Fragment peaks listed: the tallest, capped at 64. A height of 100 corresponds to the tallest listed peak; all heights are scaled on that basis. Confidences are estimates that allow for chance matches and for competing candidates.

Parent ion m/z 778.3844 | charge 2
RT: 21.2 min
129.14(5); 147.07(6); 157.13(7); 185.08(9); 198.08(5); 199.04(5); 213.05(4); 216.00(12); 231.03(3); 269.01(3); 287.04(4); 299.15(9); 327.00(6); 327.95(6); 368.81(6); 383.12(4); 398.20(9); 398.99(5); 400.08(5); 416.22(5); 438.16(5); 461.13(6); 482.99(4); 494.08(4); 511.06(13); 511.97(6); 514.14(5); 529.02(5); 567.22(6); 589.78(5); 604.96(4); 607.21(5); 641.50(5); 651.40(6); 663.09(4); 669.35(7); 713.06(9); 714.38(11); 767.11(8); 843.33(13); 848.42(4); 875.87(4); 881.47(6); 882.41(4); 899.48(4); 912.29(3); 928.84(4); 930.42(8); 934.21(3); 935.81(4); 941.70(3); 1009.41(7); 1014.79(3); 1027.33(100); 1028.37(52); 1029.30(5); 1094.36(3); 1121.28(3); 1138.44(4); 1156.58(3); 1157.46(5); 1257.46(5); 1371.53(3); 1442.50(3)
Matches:
#1 IANTEPSGPVEAQDK, 99%
Mods: none
Theoretical neutral mass: 1554.7526 Da
Precursor error: +1.1 ppm
Intensity explained: 53%
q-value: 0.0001
Peak assignments:
129.14(5) ?; 147.07(6) y1; 157.13(7) a2; 185.08(9) b2; 198.08(5) ?; 199.04(5) ?; 213.05(4) ?; 216.00(12) ?; 231.03(3) ?; 269.01(3) ?; 287.04(4) ?; 299.15(9) b3; 327.00(6) ?; 327.95(6) ?; 368.81(6) ?; 383.12(4) b4-NH3; 398.20(9) ?; 398.99(5) ?; 400.08(5) ?; 416.22(5) ?; 438.16(5) ?; 461.13(6) y4; 482.99(4) ?; 494.08(4) ?; 511.06(13) b5-H2O; 511.97(6) ?; 514.14(5) ?; 529.02(5) ?; 567.22(6) ?; 589.78(5) ?; 604.96(4) ?; 607.21(5) ?; 641.50(5) ?; 651.40(6) ?; 663.09(4) ?; 669.35(7) ?; 713.06(9) y14-H2O^2; 714.38(11) ?; 767.11(8) ?; 843.33(13) y8; 848.42(4) ?; 875.87(4) ?; 881.47(6) ?; 882.41(4) ?; 899.48(4) ?; 912.29(3) y9-H2O; 928.84(4) ?; 930.42(8) y9; 934.21(3) ?; 935.81(4) ?; 941.70(3) ?; 1009.41(7) y10-H2O; 1014.79(3) ?; 1027.33(100) y10; 1028.37(52) y10+i; 1029.30(5) ?; 1094.36(3) ?; 1121.28(3) ?; 1138.44(4) y11-H2O; 1156.58(3) y11; 1157.46(5) ?; 1257.46(5) y12; 1371.53(3) y13; 1442.50(3) ?

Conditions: Sample source (organism): Xenopus laevis. Experimental condition: material: egg extract; extract: biotinylated H3.3 N-terminal tail peptide pull-down, streptavidin beads. Protein cleavage by trypsin. For these measurements the instrument was Orbitrap Fusion and fragmentation was done by HCD. Fragment masses are of low resolution, good to about 0.5 m/z.